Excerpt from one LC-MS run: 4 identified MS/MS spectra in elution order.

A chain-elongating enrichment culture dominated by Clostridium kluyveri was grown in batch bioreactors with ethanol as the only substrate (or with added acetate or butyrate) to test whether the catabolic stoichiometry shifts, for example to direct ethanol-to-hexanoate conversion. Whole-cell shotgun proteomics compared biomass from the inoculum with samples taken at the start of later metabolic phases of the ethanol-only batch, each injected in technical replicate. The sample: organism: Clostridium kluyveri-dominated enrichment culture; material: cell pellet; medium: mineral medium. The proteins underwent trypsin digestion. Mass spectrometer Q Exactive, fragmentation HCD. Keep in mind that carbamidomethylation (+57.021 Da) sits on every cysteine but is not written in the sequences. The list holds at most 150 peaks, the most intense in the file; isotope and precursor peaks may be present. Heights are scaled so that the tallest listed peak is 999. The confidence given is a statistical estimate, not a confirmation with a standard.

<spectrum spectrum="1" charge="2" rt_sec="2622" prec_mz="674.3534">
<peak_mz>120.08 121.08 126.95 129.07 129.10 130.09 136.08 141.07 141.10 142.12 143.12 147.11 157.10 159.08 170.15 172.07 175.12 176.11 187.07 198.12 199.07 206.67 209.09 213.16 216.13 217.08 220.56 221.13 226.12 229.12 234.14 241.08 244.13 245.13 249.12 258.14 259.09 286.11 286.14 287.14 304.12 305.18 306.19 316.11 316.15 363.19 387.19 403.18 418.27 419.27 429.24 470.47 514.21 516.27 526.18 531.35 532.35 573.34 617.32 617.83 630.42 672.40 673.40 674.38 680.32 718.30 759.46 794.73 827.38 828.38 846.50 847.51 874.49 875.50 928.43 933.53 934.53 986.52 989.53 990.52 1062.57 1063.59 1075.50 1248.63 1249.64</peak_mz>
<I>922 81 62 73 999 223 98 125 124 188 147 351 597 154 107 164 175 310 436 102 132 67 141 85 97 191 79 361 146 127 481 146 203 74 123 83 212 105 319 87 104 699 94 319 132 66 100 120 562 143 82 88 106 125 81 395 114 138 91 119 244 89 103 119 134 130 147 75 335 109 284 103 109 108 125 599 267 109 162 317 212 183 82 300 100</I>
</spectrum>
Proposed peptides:
1. VGEESSEVIIASK [secure, 99%]
Chemical formula: C57H98N14O23 | Bond coverage: 12 of 12
Labelled peaks:
m/z 129.10: a2
m/z 130.09: y1-NH3
m/z 141.07: AS-H2O internal
m/z 147.11: y1
m/z 157.10: b2
m/z 159.08: AS internal
m/z 187.07: GE internal
m/z 199.07: ES-H2O internal
m/z 213.16: VI internal
m/z 216.13: y2-H2O
m/z 217.08: ES internal
m/z 229.12: EV internal
m/z 234.14: y2
m/z 241.08: EE-H2O internal
m/z 258.14: a3
m/z 259.09: EE internal
m/z 286.14: b3
m/z 287.14: b3 iso1
m/z 304.12: ESS internal
m/z 305.18: y3
m/z 306.19: y3 iso1
m/z 316.11: GEE internal
m/z 316.15: SEV internal
m/z 403.18: SSEV internal
m/z 418.27: y4
m/z 419.27: y4 iso1
m/z 531.35: y5
m/z 532.35: y5 iso1
m/z 630.42: y6
m/z 718.30: b7
m/z 759.46: y7
m/z 846.50: y8
m/z 847.51: y8 iso1
m/z 933.53: y9
m/z 934.53: y9 iso1
m/z 1062.57: y10
m/z 1248.63: y12
m/z 1249.64: y12 iso1

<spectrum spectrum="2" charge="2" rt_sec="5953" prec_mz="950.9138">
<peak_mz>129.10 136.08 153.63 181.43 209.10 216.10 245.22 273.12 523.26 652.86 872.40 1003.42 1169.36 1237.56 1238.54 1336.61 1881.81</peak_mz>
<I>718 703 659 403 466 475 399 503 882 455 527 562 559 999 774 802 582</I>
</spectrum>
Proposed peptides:
1. SQGYEVYAMSFDYGQR [probable, 90%]
Chemical formula: C84H117N21O28S | Bond coverage: 7 of 15
Labelled peaks:
m/z 136.08: imm. Y
m/z 216.10: b2
m/z 273.12: b3
m/z 523.26: y4
m/z 872.40: y7
m/z 1003.42: y8
m/z 1237.56: y10
m/z 1336.61: y11

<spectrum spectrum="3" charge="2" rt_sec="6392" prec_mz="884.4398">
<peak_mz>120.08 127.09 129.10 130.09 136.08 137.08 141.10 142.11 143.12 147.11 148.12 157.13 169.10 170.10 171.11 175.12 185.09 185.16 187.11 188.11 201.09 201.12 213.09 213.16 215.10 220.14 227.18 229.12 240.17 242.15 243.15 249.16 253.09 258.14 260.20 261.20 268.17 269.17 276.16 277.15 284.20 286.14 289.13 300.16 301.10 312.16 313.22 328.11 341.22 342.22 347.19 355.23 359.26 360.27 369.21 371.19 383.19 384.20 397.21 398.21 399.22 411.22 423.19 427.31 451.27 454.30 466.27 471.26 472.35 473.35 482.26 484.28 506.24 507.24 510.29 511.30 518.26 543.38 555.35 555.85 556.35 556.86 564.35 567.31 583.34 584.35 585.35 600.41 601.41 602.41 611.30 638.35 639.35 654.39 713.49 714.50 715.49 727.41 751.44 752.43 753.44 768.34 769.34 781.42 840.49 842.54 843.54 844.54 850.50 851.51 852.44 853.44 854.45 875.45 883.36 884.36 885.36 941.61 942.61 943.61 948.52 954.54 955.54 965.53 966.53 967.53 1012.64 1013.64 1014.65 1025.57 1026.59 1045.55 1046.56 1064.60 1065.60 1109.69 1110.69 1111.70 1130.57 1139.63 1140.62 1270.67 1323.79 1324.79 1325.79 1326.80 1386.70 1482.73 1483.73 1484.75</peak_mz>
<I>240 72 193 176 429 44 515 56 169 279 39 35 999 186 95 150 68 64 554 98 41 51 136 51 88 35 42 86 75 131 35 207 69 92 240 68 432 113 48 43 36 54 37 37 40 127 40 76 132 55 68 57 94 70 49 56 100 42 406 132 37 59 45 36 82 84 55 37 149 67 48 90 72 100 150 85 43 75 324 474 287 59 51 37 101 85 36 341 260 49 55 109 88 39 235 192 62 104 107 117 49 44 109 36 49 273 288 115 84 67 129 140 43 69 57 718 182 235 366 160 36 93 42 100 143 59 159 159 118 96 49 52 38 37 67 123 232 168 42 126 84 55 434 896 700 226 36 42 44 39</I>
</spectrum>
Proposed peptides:
1. GIDPDMNANLYILYR [probable, 90%]
Chemical formula: C79H122N20O24S | Bond coverage: 12 of 14
Labelled peaks:
m/z 136.08: imm. Y
m/z 137.08: imm. Y iso1
m/z 143.12: a2
m/z 171.11: b2
m/z 175.12: y1
m/z 258.14: a3
m/z 286.14: b3
m/z 383.19: b4
m/z 384.20: b4 iso1
m/z 451.27: y3
m/z 564.35: y4
m/z 727.41: y5
m/z 840.49: y6
m/z 875.45: prec-H2O²⁺
m/z 954.54: y7
m/z 955.54: y7 iso1
m/z 1025.57: y8
m/z 1139.63: y9
m/z 1140.62: y9 iso1
m/z 1270.67: y10
m/z 1482.73: y12
m/z 1483.73: y12 iso1
m/z 1484.75: y12 iso2

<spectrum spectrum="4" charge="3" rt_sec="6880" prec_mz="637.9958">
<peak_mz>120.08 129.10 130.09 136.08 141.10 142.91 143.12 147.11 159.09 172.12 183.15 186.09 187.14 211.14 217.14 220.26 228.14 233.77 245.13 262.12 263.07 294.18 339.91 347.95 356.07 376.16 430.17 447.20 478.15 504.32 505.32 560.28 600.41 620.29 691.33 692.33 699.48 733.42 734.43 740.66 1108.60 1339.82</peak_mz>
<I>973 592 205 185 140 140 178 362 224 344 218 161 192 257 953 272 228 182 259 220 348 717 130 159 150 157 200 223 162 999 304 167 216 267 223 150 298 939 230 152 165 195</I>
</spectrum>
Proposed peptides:
1. MIFNNAIDM[Oxidation]IGATPLFK [probable, 90%]
Chemical formula: C87H138N20O24S2 | Bond coverage: 7 of 16
Labelled peaks:
m/z 120.08: imm. F
m/z 129.10: y1-H2O
m/z 130.09: y1-NH3
m/z 147.11: y1
m/z 183.15: PL-CO internal
m/z 186.09: NA internal
m/z 211.14: PL internal
m/z 217.14: a2
m/z 245.13: b2
m/z 262.12: FN internal
m/z 263.07: DM[Oxidation] internal
m/z 294.18: y2
m/z 447.20: FNNA internal
m/z 504.32: y4
m/z 505.32: y4 iso1
m/z 620.29: b5
m/z 691.33: b6
m/z 692.33: b6 iso1
m/z 733.42: y7
m/z 734.43: y7 iso1